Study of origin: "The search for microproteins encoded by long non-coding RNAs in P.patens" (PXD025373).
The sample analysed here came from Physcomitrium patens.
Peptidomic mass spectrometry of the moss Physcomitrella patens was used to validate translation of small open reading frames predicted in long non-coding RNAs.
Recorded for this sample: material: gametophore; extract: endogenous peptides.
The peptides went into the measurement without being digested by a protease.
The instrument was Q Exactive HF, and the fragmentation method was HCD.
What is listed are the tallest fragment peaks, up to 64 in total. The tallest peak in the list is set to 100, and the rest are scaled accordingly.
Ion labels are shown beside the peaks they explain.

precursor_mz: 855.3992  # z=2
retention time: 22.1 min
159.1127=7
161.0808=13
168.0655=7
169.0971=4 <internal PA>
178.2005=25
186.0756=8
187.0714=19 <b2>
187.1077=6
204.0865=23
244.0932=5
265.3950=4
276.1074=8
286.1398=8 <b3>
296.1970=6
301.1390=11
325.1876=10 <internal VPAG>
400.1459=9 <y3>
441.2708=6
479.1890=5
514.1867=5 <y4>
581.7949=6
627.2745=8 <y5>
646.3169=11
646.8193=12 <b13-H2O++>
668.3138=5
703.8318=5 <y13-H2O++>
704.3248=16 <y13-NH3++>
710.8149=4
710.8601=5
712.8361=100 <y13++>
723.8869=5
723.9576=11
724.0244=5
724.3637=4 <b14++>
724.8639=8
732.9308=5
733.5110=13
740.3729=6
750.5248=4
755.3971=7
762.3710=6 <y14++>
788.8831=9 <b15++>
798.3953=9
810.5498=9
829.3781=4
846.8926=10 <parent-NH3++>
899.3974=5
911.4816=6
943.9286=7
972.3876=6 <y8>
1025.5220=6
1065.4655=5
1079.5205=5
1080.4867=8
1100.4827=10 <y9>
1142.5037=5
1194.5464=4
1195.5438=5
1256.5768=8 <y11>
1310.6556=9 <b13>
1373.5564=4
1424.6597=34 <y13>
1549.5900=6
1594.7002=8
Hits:
1. DAVPAGVKTEDINHED (confidence 99%)
Mods: none | Monoisotopic mass: 1708.7904 Da | Error: -3.8 ppm | Explained intensity: 47% | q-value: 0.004 | Source protein: Plastocyanin, chloroplastic (PETE, Q9SXW9) | Organism: Physcomitrium patens | Residues the ladder does not order: D1-A2, P4-A5, G6-V7, T9-D11